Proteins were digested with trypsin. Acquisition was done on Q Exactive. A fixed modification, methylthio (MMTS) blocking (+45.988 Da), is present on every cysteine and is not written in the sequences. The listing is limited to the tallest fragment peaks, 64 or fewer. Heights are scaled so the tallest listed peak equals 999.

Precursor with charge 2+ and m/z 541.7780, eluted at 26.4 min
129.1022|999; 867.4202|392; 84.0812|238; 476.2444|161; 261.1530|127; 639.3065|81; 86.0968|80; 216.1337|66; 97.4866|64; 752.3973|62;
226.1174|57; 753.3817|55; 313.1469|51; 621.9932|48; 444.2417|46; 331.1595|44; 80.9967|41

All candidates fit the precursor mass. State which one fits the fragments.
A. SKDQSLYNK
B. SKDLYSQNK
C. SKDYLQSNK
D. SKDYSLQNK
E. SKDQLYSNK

The peptide is SKDLYSQNK (B). Matched b and y fragment ions: 5 for A, 8 for B, 6 for C, 5 for D and 5 for E.

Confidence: firm
Peak annotations: 84.0812 [K-NH3 immonium], 86.0968 [L/I immonium], 129.1022 [y1-H2O], 216.1337 [b2], 261.1530 [y2], 313.1469 [b3-H2O], 331.1595 [b3], 444.2417 [b4], 476.2444 [y4], 639.3065 [y5], 752.3973 [y6], 867.4202 [y7]